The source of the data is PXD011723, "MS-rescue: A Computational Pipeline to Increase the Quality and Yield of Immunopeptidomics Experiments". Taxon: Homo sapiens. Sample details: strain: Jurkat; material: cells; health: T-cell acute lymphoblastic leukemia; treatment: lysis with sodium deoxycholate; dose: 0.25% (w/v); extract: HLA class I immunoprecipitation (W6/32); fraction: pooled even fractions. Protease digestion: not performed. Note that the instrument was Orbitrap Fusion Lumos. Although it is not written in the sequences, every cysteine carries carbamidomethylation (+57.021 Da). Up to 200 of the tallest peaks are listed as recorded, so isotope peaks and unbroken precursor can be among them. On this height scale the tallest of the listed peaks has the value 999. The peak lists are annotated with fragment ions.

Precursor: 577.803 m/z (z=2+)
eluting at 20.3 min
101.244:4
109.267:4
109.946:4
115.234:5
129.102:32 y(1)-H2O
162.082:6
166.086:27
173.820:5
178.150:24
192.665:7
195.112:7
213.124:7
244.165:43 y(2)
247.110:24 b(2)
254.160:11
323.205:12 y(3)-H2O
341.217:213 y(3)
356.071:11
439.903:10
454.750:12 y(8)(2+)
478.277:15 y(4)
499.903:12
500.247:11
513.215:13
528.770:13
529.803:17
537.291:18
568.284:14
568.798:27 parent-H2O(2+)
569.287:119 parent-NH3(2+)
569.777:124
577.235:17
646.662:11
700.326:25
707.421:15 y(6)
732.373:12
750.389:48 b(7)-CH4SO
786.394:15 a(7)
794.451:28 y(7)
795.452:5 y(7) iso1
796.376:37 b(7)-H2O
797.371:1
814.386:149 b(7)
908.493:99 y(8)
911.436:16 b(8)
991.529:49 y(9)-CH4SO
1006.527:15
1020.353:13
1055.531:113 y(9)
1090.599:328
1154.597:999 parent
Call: VM(+15.99)NSKTHPPK [very high, 99%]
Modifications: oxidation on M2 | Monoisotopic mass: 1153.5914 Da | Bonds covered: 7 of 9 | Protein: DNA (cytosine-5)-methyltransferase 1 (DNMT1, P26358) | Protein positions: 343-352 | Neutral mass: 1153.591 Da | Order not fixed by the main ion series: K5-T6, P9-K10